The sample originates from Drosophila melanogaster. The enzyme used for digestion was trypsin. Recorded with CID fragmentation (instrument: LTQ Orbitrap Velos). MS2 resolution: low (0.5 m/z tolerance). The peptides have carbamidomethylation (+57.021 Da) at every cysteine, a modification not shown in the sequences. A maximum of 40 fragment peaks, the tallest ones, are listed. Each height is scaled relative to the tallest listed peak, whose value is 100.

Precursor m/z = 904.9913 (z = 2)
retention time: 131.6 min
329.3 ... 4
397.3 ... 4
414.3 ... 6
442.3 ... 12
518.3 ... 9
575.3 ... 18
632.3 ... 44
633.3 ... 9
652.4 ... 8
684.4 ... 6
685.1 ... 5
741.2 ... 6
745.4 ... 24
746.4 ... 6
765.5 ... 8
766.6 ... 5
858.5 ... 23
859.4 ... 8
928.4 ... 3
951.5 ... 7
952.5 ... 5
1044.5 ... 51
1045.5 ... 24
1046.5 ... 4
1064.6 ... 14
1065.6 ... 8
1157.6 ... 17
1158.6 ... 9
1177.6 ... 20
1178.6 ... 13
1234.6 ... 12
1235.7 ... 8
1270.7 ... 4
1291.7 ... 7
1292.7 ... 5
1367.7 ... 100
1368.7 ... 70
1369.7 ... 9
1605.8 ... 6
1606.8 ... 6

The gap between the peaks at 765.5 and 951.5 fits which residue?
Peak-to-peak difference 186.0; matches tryptophan (W), residue mass 186.1.

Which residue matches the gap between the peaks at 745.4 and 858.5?
Gap of 113.1 observed, consistent with residue mass 113.1 for leucine or isoleucine (L/I).

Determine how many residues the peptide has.
18 amino acid residues.

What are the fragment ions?
y5 at 518.3, y6 +G at 575.3, y7 +G at 632.3, y8 +L at 745.4, y9 +I at 858.5, y10 +W at 1044.5, y11 +I at 1157.6, y12 +I at 1270.7, y13 +P at 1367.7, y13^2+ at 684.4, y14^2+ +I at 741.2, b4 at 329.3, b5 +I at 442.3, b7 +PI at 652.4, b8 +I at 765.5, b9 +W at 951.5, b10 +I at 1064.6, b11 +L at 1177.6, b12 +G at 1234.6, b13 +G at 1291.7, b16 +PGC at 1605.8, a5 at 414.3, y7 isotope at 633.3, y8 isotope at 746.4, b8 isotope at 766.6, y9 isotope at 859.4, b9 isotope at 952.5, y10 isotope at 1045.5, b10 isotope at 1065.6, y11 isotope at 1158.6, b11 isotope at 1178.6, b12 isotope at 1235.7, b13 isotope at 1292.7, y13 isotope at 1368.7, b16 isotope at 1606.8

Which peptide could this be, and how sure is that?
AAADIPIIWILGGPGCGK - firm, 99%

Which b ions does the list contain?
b4, b5, b7, b8, b9, b10, b11, b12, b13 and b16.

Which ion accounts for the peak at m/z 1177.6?
The ion b11 accounts for m/z 1177.6: the first 11 residues (AAADIPIIWIL), charge 1+.

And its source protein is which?
Adenylate kinase 1 (Ak1, Q8IQG9), residues 28 to 45.

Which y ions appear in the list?
y5, y6, y7, y8, y9, y10, y11, y12, y13 and y14.